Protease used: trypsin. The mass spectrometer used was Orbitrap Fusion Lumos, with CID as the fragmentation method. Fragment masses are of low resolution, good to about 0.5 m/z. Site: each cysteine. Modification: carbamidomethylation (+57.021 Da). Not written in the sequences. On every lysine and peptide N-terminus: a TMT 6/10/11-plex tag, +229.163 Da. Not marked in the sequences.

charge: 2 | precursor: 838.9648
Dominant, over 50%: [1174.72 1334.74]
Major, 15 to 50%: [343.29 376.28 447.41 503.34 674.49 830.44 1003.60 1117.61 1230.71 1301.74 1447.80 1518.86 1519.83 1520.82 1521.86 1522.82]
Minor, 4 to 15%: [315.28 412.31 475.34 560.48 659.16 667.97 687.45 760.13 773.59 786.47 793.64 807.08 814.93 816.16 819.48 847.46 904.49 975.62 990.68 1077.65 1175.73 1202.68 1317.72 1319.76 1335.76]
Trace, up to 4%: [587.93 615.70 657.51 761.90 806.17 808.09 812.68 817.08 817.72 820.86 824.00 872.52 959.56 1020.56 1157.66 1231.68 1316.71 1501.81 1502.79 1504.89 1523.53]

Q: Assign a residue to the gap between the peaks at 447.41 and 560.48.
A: The gap amounts to 113.07; the matching residue is leucine or isoleucine (L/I) at residue mass 113.08.

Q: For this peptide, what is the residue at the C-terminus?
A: That is lysine (K).

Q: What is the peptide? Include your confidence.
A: {"ICPSCGVNLAK": "near certain, 99%"}

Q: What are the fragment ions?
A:
y9	1174.72
y10	1334.74
b2	503.34
b10	1301.74
y4	674.49
y1	376.28
b1	343.29
y2	447.41
b9	1230.71
b7	1003.60
b8	1117.61
y7	990.68
y10 2+	667.97
a1	315.28
y3	560.48
a2	475.34
y8	1077.65
b4	687.45
b6	904.49
y9 M+1	1175.73
y10-NH3	1317.72
y10 M+1	1335.76
a7	975.62
a5	819.48
y5	773.59
b5	847.46
a9	1202.68
y4-NH3	657.51
y6-H2O	812.68
y9-NH3	1157.66
y10-H2O	1316.71
b9 M+1	1231.68
y9 2+	587.93